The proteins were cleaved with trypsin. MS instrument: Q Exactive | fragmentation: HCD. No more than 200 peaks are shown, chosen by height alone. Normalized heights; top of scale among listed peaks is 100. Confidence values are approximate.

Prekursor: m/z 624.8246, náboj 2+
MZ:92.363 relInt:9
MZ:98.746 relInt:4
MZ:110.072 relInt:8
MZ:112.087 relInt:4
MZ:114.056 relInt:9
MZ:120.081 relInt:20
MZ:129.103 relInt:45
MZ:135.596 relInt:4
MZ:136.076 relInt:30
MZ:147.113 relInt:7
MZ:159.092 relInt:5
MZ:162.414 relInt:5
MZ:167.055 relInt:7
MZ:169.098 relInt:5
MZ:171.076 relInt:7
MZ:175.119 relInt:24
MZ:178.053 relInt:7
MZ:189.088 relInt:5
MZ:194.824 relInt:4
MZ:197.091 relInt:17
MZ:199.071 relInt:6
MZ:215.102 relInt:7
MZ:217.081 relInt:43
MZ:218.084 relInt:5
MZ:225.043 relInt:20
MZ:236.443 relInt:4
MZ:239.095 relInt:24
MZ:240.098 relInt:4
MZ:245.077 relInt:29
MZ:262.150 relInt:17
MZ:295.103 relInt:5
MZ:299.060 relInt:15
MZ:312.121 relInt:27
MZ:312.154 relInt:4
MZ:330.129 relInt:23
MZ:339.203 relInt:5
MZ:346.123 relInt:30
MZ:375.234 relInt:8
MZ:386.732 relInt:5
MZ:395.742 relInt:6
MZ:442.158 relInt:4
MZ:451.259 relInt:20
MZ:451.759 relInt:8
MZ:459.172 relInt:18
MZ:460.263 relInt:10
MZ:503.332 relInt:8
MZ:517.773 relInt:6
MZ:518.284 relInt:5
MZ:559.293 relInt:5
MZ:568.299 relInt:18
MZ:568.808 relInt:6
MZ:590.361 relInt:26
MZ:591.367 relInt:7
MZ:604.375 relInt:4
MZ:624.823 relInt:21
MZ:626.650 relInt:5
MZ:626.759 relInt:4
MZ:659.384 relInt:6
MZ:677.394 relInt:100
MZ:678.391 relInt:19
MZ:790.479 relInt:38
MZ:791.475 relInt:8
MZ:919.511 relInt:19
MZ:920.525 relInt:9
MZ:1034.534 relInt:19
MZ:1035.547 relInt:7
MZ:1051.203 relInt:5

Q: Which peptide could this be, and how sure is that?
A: [Acetyl]-ATDELSSKLSR
Estimated probability: 99%

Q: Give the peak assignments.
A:
112.09 → Imm-R-NH3
114.06 → b1
175.12 → y1
189.09 → internal TD-CO
197.09 → b2-H2O
199.07 → internal TD-H2O
215.10 → b2
217.08 → internal TD
218.08 → internal TD iso1
245.08 → internal DE
262.15 → y2
312.12 → b3-H2O
330.13 → b3
339.20 → y6(2+)
346.12 → internal TDE
375.23 → y3
386.73 → y7-H2O(2+)
395.74 → y7(2+)
451.26 → y8-H2O(2+)
451.76 → y8-H2O(2+) iso1
459.17 → b4
460.26 → y8(2+)
503.33 → y4
517.77 → y9(2+)
559.29 → y10-H2O(2+)
568.30 → y10(2+)
590.36 → y5
591.37 → y5 iso1
624.82 → parent(2+)
659.38 → y6-H2O
677.39 → y6
790.48 → y7
791.48 → y7 iso1
919.51 → y8
1034.53 → y9
1035.55 → y9 iso1

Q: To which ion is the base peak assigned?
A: That peak, m/z 677.394, is y6: the last 6 residues (SSKLSR), charge 1+.

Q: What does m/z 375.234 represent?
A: m/z 375.234 corresponds to y3, i.e. the last 3 residues (LSR), charge 1+.

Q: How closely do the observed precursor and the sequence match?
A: Referenced to the computed m/z of 624.8251, the error is -0.9 ppm.

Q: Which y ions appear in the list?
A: y1, y2, y3, y4, y5, y6, y7, y8, y9 and y10.